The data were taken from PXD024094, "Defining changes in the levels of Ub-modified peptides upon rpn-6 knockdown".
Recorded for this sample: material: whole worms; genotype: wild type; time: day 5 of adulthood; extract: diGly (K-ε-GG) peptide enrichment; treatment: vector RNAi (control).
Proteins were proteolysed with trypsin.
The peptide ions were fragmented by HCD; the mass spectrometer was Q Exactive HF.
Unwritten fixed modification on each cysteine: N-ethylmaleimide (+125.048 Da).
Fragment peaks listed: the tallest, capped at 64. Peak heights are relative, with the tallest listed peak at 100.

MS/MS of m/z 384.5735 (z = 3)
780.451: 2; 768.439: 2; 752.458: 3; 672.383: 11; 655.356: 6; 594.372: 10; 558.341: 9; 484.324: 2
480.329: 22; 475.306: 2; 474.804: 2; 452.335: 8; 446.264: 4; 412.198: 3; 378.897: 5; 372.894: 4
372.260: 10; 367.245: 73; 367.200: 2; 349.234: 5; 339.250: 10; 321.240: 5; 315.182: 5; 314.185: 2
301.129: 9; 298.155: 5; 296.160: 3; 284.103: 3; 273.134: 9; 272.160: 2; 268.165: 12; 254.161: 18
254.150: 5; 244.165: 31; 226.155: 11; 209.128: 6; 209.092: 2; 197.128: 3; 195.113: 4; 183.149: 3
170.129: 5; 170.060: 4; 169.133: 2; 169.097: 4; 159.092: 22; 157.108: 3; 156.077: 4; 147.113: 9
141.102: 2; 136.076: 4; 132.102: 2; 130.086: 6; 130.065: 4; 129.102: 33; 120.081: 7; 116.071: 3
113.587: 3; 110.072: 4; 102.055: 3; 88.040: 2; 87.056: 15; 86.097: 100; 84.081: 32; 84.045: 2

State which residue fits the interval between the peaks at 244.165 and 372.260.
Delta = 128.095; match: lysine (K) (residue mass 128.095).

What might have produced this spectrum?
RPILNWKPK
Match confidence: near certain, 99%
Lower-ranked matches: nothing close

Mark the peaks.
Imm-L/I: 86.10
b3: 367.25
y1-H2O: 129.10
Imm-K-NH3: 84.08
y2: 244.17
Imm-W: 159.09
b4: 480.33
b2: 254.16
Imm-N: 87.06
y2-H2O: 226.16
y5: 672.38
b5: 594.37
y3: 372.26
a3: 339.25
y1: 147.11
internal NW-CO: 273.13
y4: 558.34
internal NW: 301.13
a4: 452.34
y5-NH3: 655.36
y1-NH3: 130.09
b3-H2O: 349.23
internal WK: 315.18
precursor-NH3^3: 378.90
b7-NH3^2: 446.26
a6: 752.46
b6: 780.45
y6-NH3: 768.44

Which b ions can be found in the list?
b2, b3, b4, b5 and b6.